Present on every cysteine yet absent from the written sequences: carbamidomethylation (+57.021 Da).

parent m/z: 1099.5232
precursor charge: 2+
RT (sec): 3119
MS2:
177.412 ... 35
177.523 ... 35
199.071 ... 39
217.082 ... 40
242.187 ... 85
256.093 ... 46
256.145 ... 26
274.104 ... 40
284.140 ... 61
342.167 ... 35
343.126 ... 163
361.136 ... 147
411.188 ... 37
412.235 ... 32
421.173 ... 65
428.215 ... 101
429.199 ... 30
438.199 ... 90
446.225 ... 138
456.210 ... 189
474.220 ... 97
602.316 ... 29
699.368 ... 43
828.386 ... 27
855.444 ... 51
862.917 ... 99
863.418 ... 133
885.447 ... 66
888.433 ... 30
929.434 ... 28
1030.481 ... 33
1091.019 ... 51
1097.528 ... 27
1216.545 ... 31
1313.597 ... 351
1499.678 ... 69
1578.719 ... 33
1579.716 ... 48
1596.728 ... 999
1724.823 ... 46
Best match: GSESLKPWPDATTYSTGSASR
Estimated confidence: 99%
Also possible: none
Precursor mass error: +1.4 ppm | Bonds covered: 11 of 20 | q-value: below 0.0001 | From protein: Thyroid hormone receptor-associated protein 3 (Thrap3, A0A8C2LF43) | Organism: Cricetulus griseus | Precursor neutral mass: 2197.032 Da | Stretches of unproven order: G1-E3, Y14-R21
Labelled peaks:
mz,ion
1596.728,y15
1313.597,y13
456.210,b5-18
343.126,b4-18
361.136,b4
446.225,a5
863.418,y16(2+)+i
862.917,y16(2+)
474.220,b5
242.187,int LK
1499.678,y14
885.447,b8
284.140,int PW
1091.019,prec-17(2+)
1579.716,y15-17
1724.823,y16
256.093,b3-18
699.368,b7
274.104,b3
217.082,int SE
199.071,int SE-18
1030.481,y10
1578.719,y15-18
412.235,int KPW
1216.545,y12
602.316,b6
929.434,y9
828.386,y8
1097.528,b10
256.145,int PW-28

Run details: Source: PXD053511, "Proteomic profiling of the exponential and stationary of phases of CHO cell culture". Origin (species): Cricetulus griseus. Sample conditions: strain: CHO-K1GS (non-antibody producing); material: cell pellet; medium: CD FortiCHO with 4 mM L-glutamine; treatment: cycloheximide before harvest; dose: 100 µg/ml for 5 min; time: 96 h (exponential phase). Proteolysis: trypsin. MS2 spectra: HCD, acquired on Orbitrap Eclipse.